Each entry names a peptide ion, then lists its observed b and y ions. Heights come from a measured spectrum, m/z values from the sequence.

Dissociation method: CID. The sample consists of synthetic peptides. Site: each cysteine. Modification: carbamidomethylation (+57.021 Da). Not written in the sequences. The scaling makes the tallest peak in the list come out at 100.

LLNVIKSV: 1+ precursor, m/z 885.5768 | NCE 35
772.4927 / 5 y7+
768.4978 / 99 b7+
681.4658 / 23 b6+
659.4086 / 12 y6+
553.3708 / 100 b5+
545.3657 / 4 y5+
446.2973 / 15 y4+
440.2867 / 94 b4+
341.2183 / 32 b3+
333.2133 / 16 y3+

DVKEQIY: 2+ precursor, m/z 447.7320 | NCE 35
713.3828 / 100 b6+
680.3614 / 44 y5+
600.2988 / 14 b5+
552.2664 / 3 y4+
390.2185 / 1 y6++
357.1951 / 10 b6++
343.1976 / 10 b3+
340.6843 / 1 y5++
295.1652 / 6 y2+
215.1026 / 14 b2+
182.0812 / 52 y1+

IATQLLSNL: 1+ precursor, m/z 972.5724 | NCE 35
859.4883 / 11 y8+
841.4778 / 99 b8+
788.4512 / 43 y7+
727.4349 / 25 b7+
687.4036 / 9 y6+
640.4028 / 100 b6+
559.3450 / 10 y5+
527.3188 / 59 b5+
446.2609 / 2 y4+
414.2347 / 11 b4+
333.1768 / 4 y3+

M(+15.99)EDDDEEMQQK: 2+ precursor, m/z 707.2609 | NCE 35
1267.4089 / 29 b10+
1266.4790 / 7 y10+
1139.3503 / 38 b9+
1137.4364 / 100 y9+
1022.4095 / 50 y8+
1011.2917 / 43 b8+
907.3826 / 48 y7+
880.2513 / 31 b7+
792.3557 / 40 y6+
751.2087 / 14 b6+
663.3130 / 74 y5+
633.7432 / 2 y10++
622.1661 / 45 b5+
534.2704 / 76 y4+
507.1392 / 29 b4+
403.2299 / 33 y3+
392.1122 / 14 b3+
277.0853 / 17 b2+
275.1714 / 19 y2+

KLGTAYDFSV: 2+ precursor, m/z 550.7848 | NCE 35
983.4833 / 83 b9+
896.4512 / 100 b8+
859.3832 / 7 y8+
802.3618 / 4 y7+
749.3828 / 26 b7+
701.3141 / 7 y6+
634.3559 / 38 b6+
630.2770 / 13 y5+
492.2453 / 64 b9++
471.2926 / 17 b5+
467.2137 / 16 y4+
448.7292 / 9 b8++
400.2554 / 8 b4+
375.1951 / 2 b7++
352.1867 / 9 y3+
299.2078 / 2 b3+
242.1863 / 3 b2+
205.1183 / 29 y2+

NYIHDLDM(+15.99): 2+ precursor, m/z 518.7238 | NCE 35
922.3975 / 3 y7+
871.3945 / 60 b7+
759.3342 / 100 y6+
756.3675 / 46 b6+
646.2501 / 19 y5+
643.2834 / 6 b5+
528.2565 / 4 b4+
509.1912 / 43 y4+
461.7024 / 25 y7++
436.2009 / 6 b7++
394.1642 / 4 y3+
391.1976 / 10 b3+
281.0802 / 29 y2+
278.1135 / 24 b2+
166.0532 / 14 y1+

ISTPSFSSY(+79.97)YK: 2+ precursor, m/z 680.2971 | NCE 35
1246.5028 / 4 y10+
1213.4813 / 3 b10+
1159.4707 / 13 y9+
1058.4231 / 95 y8+
1050.4180 / 1 b9+
961.3703 / 8 y7+
874.3383 / 10 y6+
727.2698 / 17 y5+
720.3563 / 1 b7+
640.2378 / 14 y4+
633.3243 / 2 b6+
623.7550 / 10 y10++
580.2390 / 100 y9++
553.2058 / 5 y3+
529.7151 / 49 y8++
486.2558 / 2 b5+
481.1888 / 2 y7++
310.1761 / 3 y2+
302.1711 / 3 b3+
201.1234 / 2 b2+

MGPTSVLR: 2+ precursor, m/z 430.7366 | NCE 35
729.4254 / 22 y7+
686.3542 / 1 b7+
672.4039 / 12 y6+
575.3511 / 3 y5+
474.2017 / 9 b5+
387.1697 / 6 b4+
365.2163 / 5 y7++
336.7056 / 100 y6++
288.2030 / 3 y2+
286.1220 / 2 b3+
189.0692 / 4 b2+
175.1190 / 2 y1+

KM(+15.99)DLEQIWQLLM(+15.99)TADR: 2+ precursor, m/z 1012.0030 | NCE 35
1894.9037 / 2 y15+
1848.8871 / 11 b15+
1747.8684 / 8 y14+
1662.8230 / 1 b13+
1632.8414 / 10 y13+
1561.7753 / 4 b12+
1519.7573 / 9 y12+
1414.7399 / 13 b11+
1390.7147 / 17 y11+
1301.6559 / 9 b10+
1262.6561 / 13 y10+
1188.5718 / 5 b9+
1149.5721 / 48 y9+
1060.5132 / 12 b8+
963.4928 / 20 y8+
947.9555 / 100 y15++
874.4339 / 20 b7+
867.4337 / 2 b14++
835.4342 / 15 y7+
761.3498 / 5 b6+
722.3502 / 14 y6+
633.2913 / 7 b5+
609.2661 / 14 y5+
504.2487 / 2 b4+
462.2307 / 10 y4+
391.1646 / 3 b3+
361.1830 / 2 y3+

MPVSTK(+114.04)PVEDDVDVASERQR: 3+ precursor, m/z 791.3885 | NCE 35
1527.6996 / 1 b13+
1198.5773 / 1 b10+
1174.5811 / 2 y10+
1121.0590 / 4 y19++
1072.5326 / 8 y18++
1059.5542 / 3 y9+
1022.9984 / 100 y17++
979.4823 / 19 y16++
928.9585 / 11 y15++
845.4588 / 6 y7+
807.8895 / 42 y14++
764.3534 / 1 b13++
759.3632 / 6 y13++
758.3865 / 9 b6+
709.8290 / 6 y12++
645.3077 / 4 y11++
588.3212 / 4 y4+
587.7942 / 6 y10++
530.2807 / 10 y9++
480.7465 / 1 y8++
459.2786 / 1 y3+
423.2330 / 11 y7++
415.2010 / 1 b4+
328.1689 / 12 b3+